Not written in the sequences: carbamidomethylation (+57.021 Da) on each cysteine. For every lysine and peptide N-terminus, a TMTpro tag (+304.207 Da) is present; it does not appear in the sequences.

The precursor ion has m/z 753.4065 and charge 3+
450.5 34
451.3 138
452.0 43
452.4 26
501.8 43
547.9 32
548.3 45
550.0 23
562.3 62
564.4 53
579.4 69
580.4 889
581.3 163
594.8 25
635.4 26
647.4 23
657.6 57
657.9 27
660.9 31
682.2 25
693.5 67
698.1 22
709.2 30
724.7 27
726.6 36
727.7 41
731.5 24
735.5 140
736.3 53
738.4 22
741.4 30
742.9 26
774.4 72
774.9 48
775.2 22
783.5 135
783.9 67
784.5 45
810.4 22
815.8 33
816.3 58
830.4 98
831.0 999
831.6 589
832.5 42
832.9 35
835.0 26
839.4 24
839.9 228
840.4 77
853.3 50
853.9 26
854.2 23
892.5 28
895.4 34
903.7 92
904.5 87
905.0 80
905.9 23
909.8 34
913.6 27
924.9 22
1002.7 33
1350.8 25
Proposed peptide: EGGEIIVTDMDTIEK
Certainty: 0.99
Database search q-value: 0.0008; Order taken from the database: E1-G3, E4-I6, T8-T12
Peak assignments:
450.5 34 unassigned
451.3 138 y1
452.0 43 unassigned
452.4 26 unassigned
501.8 43 unassigned
547.9 32 unassigned
548.3 45 b3
550.0 23 unassigned
562.3 62 unassigned
564.4 53 unassigned
579.4 69 unassigned
580.4 889 y2
581.3 163 y2 iso1
594.8 25 unassigned
635.4 26 unassigned
647.4 23 unassigned
657.6 57 unassigned
657.9 27 unassigned
660.9 31 unassigned
682.2 25 unassigned
693.5 67 y3
698.1 22 unassigned
709.2 30 unassigned
724.7 27 unassigned
726.6 36 unassigned
727.7 41 unassigned
731.5 24 unassigned
735.5 140 unassigned
736.3 53 unassigned
738.4 22 unassigned
741.4 30 unassigned
742.9 26 unassigned
774.4 72 unassigned
774.9 48 unassigned
775.2 22 unassigned
783.5 135 b12^2+
783.9 67 unassigned
784.5 45 unassigned
810.4 22 unassigned
815.8 33 unassigned
816.3 58 unassigned
830.4 98 unassigned
831.0 999 b13-18^2+
831.6 589 unassigned
832.5 42 unassigned
832.9 35 unassigned
835.0 26 unassigned
839.4 24 unassigned
839.9 228 b13^2+
840.4 77 unassigned
853.3 50 unassigned
853.9 26 unassigned
854.2 23 unassigned
892.5 28 y5-17
895.4 34 unassigned
903.7 92 b6
904.5 87 unassigned
905.0 80 unassigned
905.9 23 unassigned
909.8 34 unassigned
913.6 27 unassigned
924.9 22 unassigned
1002.7 33 b7
1350.8 25 unassigned

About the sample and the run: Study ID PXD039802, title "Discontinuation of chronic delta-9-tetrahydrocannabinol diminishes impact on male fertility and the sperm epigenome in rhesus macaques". The sample derives from Macaca mulatta. The sample: run type: fraction series; material: seminal fluid; mixed conditions: pre-THC, moderate THC, heavy THC and post-discontinuation samples plus pooled reference. For digestion, trypsin was used. The mass spectrometer used for acquisition was Orbitrap Fusion. Fragment m/z values are accurate only to about 0.5.